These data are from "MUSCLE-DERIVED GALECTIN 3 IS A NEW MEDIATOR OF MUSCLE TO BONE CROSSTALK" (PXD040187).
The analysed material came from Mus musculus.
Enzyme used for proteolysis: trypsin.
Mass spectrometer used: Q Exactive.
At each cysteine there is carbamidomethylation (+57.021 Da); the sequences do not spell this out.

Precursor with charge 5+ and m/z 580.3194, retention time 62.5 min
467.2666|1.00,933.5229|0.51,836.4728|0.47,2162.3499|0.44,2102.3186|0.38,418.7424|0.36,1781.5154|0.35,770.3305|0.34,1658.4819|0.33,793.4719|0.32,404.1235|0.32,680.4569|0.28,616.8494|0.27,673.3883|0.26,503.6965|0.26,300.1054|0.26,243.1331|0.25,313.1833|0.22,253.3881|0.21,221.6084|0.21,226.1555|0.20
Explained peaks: 836.4728 is y7; 418.7424 is y7++; 933.5229 is y8 +P; 467.2666 is y8++; 616.8494 is y11++ +EVA; 673.3883 is y12++ +I; 313.1833 is b4; 226.1555 is internal KP; 243.1331 is internal IE
Peptide: AAVAWEAGKPLSIEEIEVAPPKAHEVR
Estimated probability: 60%
Measured neutral mass: 2896.561 Da